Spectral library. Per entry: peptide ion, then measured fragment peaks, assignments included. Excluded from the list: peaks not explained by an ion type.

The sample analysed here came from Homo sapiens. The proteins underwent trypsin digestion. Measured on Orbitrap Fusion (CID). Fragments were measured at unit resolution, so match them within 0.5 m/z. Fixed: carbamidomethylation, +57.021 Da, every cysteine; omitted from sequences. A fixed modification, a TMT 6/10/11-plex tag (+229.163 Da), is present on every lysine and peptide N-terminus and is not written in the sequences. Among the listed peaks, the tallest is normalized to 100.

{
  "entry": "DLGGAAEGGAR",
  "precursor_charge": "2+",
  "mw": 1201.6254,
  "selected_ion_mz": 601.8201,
  "mass": [343.2,345.2,360.2,458.1,515.4,542.3,593.0,643.3,714.4,745.2,843.5,858.2,859.3],
  "i": [8,56,60,12,11,7,100,16,30,29,83,46,9],
  "label": ["y4-NH3","b1","y4","b2","b3","y6-H2O","parent-H2O++","b5","b6","y9","b7","y10","y10 iso1"]
}
Assignment confidence: very high

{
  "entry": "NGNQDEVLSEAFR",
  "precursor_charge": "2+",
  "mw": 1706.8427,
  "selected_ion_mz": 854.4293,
  "mass": [393.2,515.1,654.4,722.3,758.4,821.7,822.7,845.7,887.2,950.3,986.2,1099.4,1315.4,1364.5,1533.7],
  "i": [11,12,17,14,69,100,40,78,28,52,31,23,13,15,10],
  "label": ["y3","b3","y11++","y6","b5","y7","y7 iso1","parent-H2O++","b6","y8","b7","b8","b10","y12","b12"]
}
Assignment confidence: very high

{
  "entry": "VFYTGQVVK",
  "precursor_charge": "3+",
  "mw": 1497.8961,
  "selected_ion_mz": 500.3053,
  "mass": [352.0,376.3,377.3,390.4,399.3,454.5,463.4,475.4,476.4,494.4,513.0,562.6,574.3,575.3,740.4,797.4,925.4,926.4],
  "i": [5,65,15,17,7,19,24,96,37,10,100,76,16,5,13,4,27,13],
  "label": ["y4++","y1","y1 iso1","b5-H2O++","b5++","b6-H2O++","b6++","y2","y2 iso1","parent-H2O+++","b7++","b8++","y3","y3 iso1","b4","b5","b6","b6 iso1"]
}
Assignment confidence: very high

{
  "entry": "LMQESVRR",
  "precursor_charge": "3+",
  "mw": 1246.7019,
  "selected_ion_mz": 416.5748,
  "mass": [175.1,259.3,331.3,343.2,388.2,400.8,410.7,453.4,474.3,475.2,500.3,537.5,602.4,731.3],
  "i": [22,100,13,27,93,28,100,12,39,13,27,69,21,25],
  "label": ["y1","y4++","y2","b1","y6++","b5-H2O++","parent-H2O+++","y7++","b2","b2 iso1","y4-NH3","b7++","b3","b4"]
}
Assignment confidence: very high

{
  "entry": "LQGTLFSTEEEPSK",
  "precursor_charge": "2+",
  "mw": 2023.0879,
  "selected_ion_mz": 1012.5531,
  "mass": [343.2,376.3,471.3,528.3,560.3,561.2,629.3,671.3,689.3,742.6,818.4,861.4,889.4,947.3,976.2,977.0,1048.2,1077.3,1117.2,1135.2,1136.2,1282.5,1283.4,1335.5,1395.5,1396.6,1464.7,1465.8,1553.8,1648.9,1682.0],
  "i": [10,14,13,8,100,8,23,12,19,34,26,14,36,20,18,13,11,8,7,36,11,38,10,37,17,8,92,21,22,9,10],
  "label": ["b1","y1","b2","b3","y3","y3 iso1","b4","y4-H2O","y4","b5","y5","a6","b6","y6","b7","b7 iso1","y7","b8","y8-H2O","y8","y8 iso1","y9","y9 iso1","b10","y10","y10 iso1","b11","b11 iso1","y12","b13","y13"]
}
Assignment confidence: very high

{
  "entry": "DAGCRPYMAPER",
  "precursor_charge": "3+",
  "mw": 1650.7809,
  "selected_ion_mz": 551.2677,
  "mass": [175.1,345.3,395.4,401.3,416.3,432.4,445.3,472.3,510.3,525.1,603.3,604.3,605.4,618.8,626.5,633.4,654.6,674.9,739.6,863.5],
  "i": [9,19,33,5,4,4,3,9,4,11,10,2,2,4,38,9,73,8,100,45],
  "label": ["y1","b1","b5++","y3","b2","y7++","a3","y4","y8++","b7++","y5","y5 iso1","a4","y10++","b9++","b4","y11++","b10++","b11++","y7"]
}
Assignment confidence: very high